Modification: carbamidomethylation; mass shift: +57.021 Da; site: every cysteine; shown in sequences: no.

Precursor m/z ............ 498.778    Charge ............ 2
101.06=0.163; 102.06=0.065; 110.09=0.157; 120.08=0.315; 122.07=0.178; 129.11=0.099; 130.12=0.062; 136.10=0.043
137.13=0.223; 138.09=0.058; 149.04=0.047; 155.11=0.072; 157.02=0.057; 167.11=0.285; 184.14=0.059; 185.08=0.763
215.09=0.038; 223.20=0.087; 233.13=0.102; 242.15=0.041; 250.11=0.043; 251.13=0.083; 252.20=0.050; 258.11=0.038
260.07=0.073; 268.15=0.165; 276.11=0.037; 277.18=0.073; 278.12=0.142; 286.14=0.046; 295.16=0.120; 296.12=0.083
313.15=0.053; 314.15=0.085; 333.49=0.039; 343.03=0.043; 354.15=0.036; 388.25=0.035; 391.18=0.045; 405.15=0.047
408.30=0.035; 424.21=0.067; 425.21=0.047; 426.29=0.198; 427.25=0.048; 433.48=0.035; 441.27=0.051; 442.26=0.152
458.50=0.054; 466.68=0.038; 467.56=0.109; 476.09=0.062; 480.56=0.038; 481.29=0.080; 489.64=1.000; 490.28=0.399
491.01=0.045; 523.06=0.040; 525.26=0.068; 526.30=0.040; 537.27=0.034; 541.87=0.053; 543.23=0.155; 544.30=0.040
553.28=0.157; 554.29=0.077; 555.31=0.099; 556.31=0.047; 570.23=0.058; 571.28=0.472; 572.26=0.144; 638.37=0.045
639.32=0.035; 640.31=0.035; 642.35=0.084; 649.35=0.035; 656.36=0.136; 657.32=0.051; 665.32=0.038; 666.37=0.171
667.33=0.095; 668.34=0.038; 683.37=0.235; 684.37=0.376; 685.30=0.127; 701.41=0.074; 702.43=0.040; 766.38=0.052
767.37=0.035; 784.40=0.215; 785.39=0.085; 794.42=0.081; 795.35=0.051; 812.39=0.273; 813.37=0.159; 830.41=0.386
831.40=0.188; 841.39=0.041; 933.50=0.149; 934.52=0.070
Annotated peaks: 489.64 -> precursor-H2O(2+) | 185.08 -> y1 | 571.28 -> b4 | 830.41 -> y6 | 684.37 -> b5 | 120.08 -> imm(F) | 167.11 -> y1-H2O | 812.39 -> b6 | 683.37 -> y5 | 784.40 -> a6 | 426.29 -> y3 | 831.40 -> y6 13C | 666.37 -> b5-H2O or y5-NH3 | 553.28 -> b4-H2O | 442.26 -> b3 | 572.26 -> b4 13C | 278.12 -> y4(2+) | 656.36 -> a5 | 685.30 -> b5 13C | 295.16 -> y2-H2O | 555.31 -> y4 | 314.15 -> b2 | 794.42 -> b6-H2O | 424.21 -> b3-H2O | 313.15 -> y2 | 427.25 -> y3 13C | 556.31 -> y4 13C | 665.32 -> y5-H2O | 408.30 -> y3-H2O | 537.27 -> y4-H2O
Possible peptides:
* R(+10)FQELQR(+10) (0.99)
Molecular formula: C30[13C]12H69N7[15N]8O12
Theoretical neutral mass: 995.5416 Da
Matched intensity: 56%
Backbone bonds with an ion: 6 of 6
Source protein: Phosphoribosylformylglycinamidine synthase (PFAS, O15067)
Location: 206-212
Neutral mass: 995.541 Da

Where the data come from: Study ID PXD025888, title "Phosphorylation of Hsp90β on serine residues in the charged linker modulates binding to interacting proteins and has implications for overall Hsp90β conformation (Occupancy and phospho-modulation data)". Sample source (organism): Homo sapiens. Analysis was carried out on Orbitrap Fusion. Fragments were measured at unit resolution, so match them within 0.5 m/z.